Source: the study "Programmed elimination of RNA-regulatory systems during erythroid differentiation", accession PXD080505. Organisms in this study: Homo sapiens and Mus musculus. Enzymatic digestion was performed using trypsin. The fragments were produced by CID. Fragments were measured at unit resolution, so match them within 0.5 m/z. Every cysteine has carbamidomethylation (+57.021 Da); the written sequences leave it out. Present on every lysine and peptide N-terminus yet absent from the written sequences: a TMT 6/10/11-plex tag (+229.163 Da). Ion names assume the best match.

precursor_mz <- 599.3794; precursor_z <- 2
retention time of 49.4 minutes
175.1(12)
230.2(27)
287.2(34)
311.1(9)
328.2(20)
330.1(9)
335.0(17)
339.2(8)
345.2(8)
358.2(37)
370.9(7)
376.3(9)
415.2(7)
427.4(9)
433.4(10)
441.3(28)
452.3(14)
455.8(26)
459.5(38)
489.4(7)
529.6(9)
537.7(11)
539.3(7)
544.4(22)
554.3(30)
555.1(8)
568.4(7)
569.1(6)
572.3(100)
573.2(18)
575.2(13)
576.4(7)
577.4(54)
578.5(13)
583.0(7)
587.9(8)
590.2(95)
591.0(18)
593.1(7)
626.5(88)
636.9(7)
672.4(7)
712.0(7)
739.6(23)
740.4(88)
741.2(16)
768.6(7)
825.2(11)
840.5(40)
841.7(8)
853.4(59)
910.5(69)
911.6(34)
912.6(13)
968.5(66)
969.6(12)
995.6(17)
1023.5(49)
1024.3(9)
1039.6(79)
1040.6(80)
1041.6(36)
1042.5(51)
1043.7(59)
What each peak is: 175.1 -> y1 +R | 345.2 -> y3 +GL | 529.6 -> y5 +AL | 626.5 -> y6 +P | 739.6 -> y7 +L | 840.5 -> y8 +T | 287.2 -> b1 +G | 358.2 -> b2 +A | 572.3 -> b4 +TL | 740.4 -> b6 +PA | 853.4 -> b7 +L | 910.5 -> b8 +G | 1023.5 -> b9 +L | 328.2 -> y3-NH3 | 554.3 -> b4-H2O | 330.1 -> a2 | 544.4 -> a4 | 441.3 -> b3-H2O or y4-NH3 | 590.2 -> precursor-H2O++ | 573.2 -> b4 M+1 | 1024.3 -> b9 M+1
Candidates:
- GATLPALGLR | 99%
Modifications: only the fixed ones
Molecular formula: C51[13C]4H97N14[15N]O14
Intensity explained: 49%
Measured neutral mass: 1196.744 Da
Cleavage: one end was not made by the enzyme
Order taken from the database: none